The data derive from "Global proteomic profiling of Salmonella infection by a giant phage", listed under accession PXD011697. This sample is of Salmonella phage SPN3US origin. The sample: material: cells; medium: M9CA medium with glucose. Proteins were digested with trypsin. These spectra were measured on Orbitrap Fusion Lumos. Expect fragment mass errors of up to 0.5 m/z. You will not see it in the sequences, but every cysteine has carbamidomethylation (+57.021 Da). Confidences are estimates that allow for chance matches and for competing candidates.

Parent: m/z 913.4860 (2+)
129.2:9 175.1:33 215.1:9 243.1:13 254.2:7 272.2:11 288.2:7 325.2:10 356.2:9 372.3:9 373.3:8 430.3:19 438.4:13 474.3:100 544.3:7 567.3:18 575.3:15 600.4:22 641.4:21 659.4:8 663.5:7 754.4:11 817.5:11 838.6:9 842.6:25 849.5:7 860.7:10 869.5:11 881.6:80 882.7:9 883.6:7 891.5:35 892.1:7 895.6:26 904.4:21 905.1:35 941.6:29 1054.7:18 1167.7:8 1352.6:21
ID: (+42.01)-AEEEGTLIVNKPQSLR
Reliability: probable, 85%
Alternative assignments: none close
PTMs: acetylation on the N-terminus; Calculated monoisotopic mass: 1824.9581 Da; Intensity explained: 35%; Bond coverage: 10 of 15; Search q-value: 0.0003; Observed mass: 1824.957 Da; Order not shown by the fragments: A1-E2, G5-T6, N10-K11, P12-S14
Explained peaks:
* 175.1 = y1
* 288.2 = y2
* 600.4 = y5
* 842.6 = y7
* 941.6 = y8
* 1054.7 = y9
* 1167.7 = y10
* 663.5 = y12++
* 243.1 = b2
* 372.3 = b3
* 659.4 = b6
* 575.3 = y10-H2O++
* 641.4 = b6-H2O
* 754.4 = b7-H2O
* 215.1 = a2
* 904.4 = p-H2O++